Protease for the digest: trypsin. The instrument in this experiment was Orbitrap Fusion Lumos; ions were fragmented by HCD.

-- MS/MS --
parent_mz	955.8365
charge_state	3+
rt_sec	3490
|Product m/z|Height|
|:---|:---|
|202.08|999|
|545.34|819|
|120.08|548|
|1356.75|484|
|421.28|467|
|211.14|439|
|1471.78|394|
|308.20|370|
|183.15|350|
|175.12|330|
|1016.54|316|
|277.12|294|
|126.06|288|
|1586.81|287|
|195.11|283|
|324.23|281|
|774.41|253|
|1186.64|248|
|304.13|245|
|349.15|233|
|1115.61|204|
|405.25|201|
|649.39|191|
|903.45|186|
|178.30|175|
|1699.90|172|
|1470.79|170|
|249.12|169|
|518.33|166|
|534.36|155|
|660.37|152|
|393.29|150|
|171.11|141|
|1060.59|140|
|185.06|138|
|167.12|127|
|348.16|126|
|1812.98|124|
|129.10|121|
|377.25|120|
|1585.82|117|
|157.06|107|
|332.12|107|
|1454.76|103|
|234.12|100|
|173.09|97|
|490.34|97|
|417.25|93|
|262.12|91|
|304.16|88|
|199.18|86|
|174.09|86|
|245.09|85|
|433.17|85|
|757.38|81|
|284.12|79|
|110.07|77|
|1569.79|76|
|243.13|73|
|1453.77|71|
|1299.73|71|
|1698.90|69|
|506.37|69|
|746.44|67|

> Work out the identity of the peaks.
175.12 y1 +R, 304.16 y2 +E, 417.25 y3 +I, 545.34 y4 +K, 660.37 y5 +D, 774.41 y6 +N, 903.45 y7 +E, 1016.54 y8 +L, 1115.61 y9 +V, 1186.64 y10 +A, 1299.73 y11 +L, 1356.75 y12 +G, 1470.79 y13 +N, 1585.82 y14 +D, 1698.90 y15 +I, 202.08 b2 +SN, 349.15 b3 +F, 757.38 y6-NH3, 1453.77 y13-NH3, 185.06 b2-NH3, 332.12 b3-NH3, 174.09 a2, 167.12 int(PP-CO), 171.11 int(GL), 173.09 int(AT), 183.15 int(PI-CO), 195.11 int(PP), 211.14 int(PI), 234.12 int(NF-CO), 243.13 int(LE), 249.12 int(FE-CO), 262.12 int(NF), 277.12 int(FE), 308.20 int(PPI), 324.23 int(PIL), 348.16 int(FEA), 405.25 int(PPPI), 421.28 int(PPIL), 518.33 int(PPPIL), 534.36 int(PPILI), 649.39 int(PPILID), 120.08 F immonium, 1454.76 y13-NH3+i

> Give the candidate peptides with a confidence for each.
SNFEATPPPILIDNGLAVLENDKIER (prob. 99%)

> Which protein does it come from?
CLIC N-terminal domain-containing protein (O3P69_008440, A0AAW0SLK4), residues 141 to 166 (not unique: other genes encoding it, 1).

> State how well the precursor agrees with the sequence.
Computed m/z 955.8379, giving -1.5 ppm error.